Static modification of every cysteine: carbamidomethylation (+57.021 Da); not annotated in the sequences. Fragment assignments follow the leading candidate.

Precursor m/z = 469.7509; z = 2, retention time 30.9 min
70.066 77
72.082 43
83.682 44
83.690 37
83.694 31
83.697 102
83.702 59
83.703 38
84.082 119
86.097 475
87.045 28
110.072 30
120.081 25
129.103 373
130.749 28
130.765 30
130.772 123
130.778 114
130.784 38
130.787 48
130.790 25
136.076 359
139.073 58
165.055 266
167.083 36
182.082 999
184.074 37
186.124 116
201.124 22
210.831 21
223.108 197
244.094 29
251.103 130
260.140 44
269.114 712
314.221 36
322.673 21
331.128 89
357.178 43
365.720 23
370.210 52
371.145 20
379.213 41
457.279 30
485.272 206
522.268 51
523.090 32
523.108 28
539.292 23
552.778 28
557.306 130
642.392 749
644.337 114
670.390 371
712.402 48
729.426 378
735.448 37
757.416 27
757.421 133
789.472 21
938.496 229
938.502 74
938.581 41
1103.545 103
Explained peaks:
- imm(K-NH3), 84.082
- imm(L/I), 86.097
- imm(Y), 136.076
- y1, 182.082
- b2, 186.124
- IS internal, 201.124
- GDA internal, 244.094
- y2-H2O, 251.103
- y2, 269.114
- b3, 314.221
- GDAI internal, 357.178
- b8-H2O++, 370.210
- b8++, 379.213
- b6-H2O, 539.292
- b6, 557.306
- a7, 642.392
- b7, 670.390
- a8, 729.426
- b8, 757.421
- prec, 938.496
ID: GKKGDAISY
Reliability: secure
Calculated mass: 937.4869 Da
Error: +0.4 ppm
Backbone bonds with an ion: 5 of 8
Protein: Calcium channel flower homolog (CACFD1, Q9UGQ2)
Observed mass: 937.487 Da

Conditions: Biological source: Homo sapiens. Sample details: strain: Fibro-iPSC; material: cells; treatment: interferon gamma; dose: 40 ng/mL; time: 72 hours; extract: MHC class I immunoprecipitation (W6/32). Digestion protocol: none (no protease). Data were collected on Q Exactive HF.